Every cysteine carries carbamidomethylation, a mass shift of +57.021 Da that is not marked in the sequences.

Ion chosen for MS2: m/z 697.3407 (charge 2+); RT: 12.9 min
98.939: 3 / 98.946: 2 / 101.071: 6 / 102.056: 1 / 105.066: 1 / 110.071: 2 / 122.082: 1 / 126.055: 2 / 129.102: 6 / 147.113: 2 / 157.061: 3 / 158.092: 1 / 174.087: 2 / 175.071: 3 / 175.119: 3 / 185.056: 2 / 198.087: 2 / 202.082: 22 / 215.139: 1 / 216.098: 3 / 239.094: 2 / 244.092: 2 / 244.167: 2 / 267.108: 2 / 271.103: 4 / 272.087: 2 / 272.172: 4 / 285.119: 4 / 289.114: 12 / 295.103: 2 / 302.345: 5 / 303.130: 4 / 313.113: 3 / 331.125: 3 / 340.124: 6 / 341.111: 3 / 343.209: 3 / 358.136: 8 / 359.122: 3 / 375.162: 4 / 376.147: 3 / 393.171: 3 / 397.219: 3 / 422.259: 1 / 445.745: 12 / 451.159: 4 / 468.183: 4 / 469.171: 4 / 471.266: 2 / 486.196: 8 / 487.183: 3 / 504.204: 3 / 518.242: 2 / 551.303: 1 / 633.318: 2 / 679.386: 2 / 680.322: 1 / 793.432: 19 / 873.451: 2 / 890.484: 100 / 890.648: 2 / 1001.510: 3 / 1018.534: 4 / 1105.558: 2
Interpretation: SNSSQPPPQQAPR (0.90)
Modifications: none; Elemental formula: C57H92N20O21; Calculated monoisotopic mass: 1392.6746 Da; Intensity explained: 75%; Cleavages seen: 9 of 12; Neutral mass: 1392.667 Da; Order not fixed by the main ion series: S1-N2, P7-Q9
Assigned peaks: 101.071 Imm-Q; 157.061 internal SS-H2O; 158.092 y1-NH3; 174.087 a2; 175.071 internal SS; 175.119 y1; 185.056 b2-NH3; 198.087 internal SQ-H2O; 202.082 b2; 216.098 internal SQ; 271.103 b3-H2O; 272.087 b3-NH3; 272.172 y2; 285.119 internal SSQ-H2O; 289.114 b3; 303.130 internal SSQ; 343.209 y3; 358.136 b4-H2O; 359.122 b4-NH3; 376.147 b4; 397.219 y7^2+; 445.745 y8^2+; 471.266 y4; 486.196 b5-H2O; 487.183 b5-NH3; 504.204 b5; 793.432 y7; 873.451 y8-NH3; 890.484 y8; 1001.510 y9-NH3; 1018.534 y9

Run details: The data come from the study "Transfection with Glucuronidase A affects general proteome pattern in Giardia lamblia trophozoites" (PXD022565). The sample is from Giardia duodenalis assemblage B. Protease used: trypsin. Acquired on Q Exactive HF with HCD.